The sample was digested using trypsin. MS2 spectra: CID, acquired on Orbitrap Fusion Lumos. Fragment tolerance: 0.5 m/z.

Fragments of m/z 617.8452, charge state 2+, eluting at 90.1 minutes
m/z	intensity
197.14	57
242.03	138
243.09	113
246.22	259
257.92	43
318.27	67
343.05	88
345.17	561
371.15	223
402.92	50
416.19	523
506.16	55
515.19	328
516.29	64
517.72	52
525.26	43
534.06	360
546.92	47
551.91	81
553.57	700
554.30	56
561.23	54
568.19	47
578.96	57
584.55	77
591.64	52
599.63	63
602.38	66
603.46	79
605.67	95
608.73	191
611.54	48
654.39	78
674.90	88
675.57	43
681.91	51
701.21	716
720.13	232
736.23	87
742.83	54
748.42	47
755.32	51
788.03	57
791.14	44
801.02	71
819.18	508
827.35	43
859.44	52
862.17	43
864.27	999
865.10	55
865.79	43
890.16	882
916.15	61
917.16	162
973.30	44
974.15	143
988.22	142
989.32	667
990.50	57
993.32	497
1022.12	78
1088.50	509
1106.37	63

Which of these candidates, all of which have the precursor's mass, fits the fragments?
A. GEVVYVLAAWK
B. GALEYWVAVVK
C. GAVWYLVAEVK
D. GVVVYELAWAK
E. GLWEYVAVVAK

The answer is B.

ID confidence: very high, 99%
Peak labels: 242.03 = b3 | 246.22 = y2 | 343.05 = a4 | 345.17 = y3 | 371.15 = b4 | 416.19 = y4 | 506.16 = a5 | 515.19 = y5 | 516.29 = y5 isotope | 534.06 = b5 | 553.57 = y9++ | 608.73 = precursor-H2O++ | 701.21 = y6 | 720.13 = b6 | 819.18 = b7 | 864.27 = y7 | 865.10 = y7 isotope | 890.16 = b8 | 989.32 = b9 | 990.50 = b9 isotope | 993.32 = y8 | 1088.50 = b10 | 1106.37 = y9